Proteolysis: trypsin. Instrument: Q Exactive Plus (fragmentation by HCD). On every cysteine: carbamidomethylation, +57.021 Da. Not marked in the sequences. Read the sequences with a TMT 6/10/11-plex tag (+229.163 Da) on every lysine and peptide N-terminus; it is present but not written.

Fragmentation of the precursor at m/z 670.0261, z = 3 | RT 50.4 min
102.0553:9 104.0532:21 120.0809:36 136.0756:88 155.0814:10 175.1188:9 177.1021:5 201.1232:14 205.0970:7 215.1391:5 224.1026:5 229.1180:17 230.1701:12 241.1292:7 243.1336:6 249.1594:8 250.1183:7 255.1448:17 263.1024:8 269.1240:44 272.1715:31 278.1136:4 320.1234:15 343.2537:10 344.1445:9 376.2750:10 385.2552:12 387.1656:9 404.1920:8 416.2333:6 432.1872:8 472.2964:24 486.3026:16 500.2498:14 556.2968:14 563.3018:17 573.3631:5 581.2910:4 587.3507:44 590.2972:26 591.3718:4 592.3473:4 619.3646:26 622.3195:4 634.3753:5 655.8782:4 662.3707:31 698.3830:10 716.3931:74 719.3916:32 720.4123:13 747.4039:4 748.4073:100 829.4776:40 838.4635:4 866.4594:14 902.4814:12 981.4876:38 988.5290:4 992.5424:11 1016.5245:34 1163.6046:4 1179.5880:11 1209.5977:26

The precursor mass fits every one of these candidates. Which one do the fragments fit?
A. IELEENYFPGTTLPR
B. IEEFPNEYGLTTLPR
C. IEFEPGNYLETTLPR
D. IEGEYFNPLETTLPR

C. b and y ion matches: 7 for A, 9 for B, 16 for C and 10 for D.

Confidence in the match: 0.99
Peak labels: 748.4073 is b4+, 136.0756 is Y immonium, 716.3931 is y6+, 587.3507 is y5+, 269.1240 is internal-PGN, 829.4776 is y7+, 120.0809 is F immonium, 1016.5245 is b7+, 272.1715 is y2+, 619.3646 is b3+, 472.2964 is b2+, 255.1448 is y2-NH3+, 486.3026 is y4+, 720.4123 is a4+, 230.1701 is whole tag, 385.2552 is y3+, 902.4814 is b6+, 992.5424 is y8+, 1179.5880 is b8+, 343.2537 is b1+, 698.3830 is y6-H2O+, 155.0814 is internal-PG, 175.1188 is y1+, 102.0553 is E immonium, 432.1872 is internal-PGNY, 250.1183 is internal-NY-CO, 243.1336 is internal-LE, 215.1391 is internal-TL, 622.3195 is y11-NH3++, 591.3718 is a3+, 1163.6046 is y10+, 988.5290 is a7+, 278.1136 is internal-NY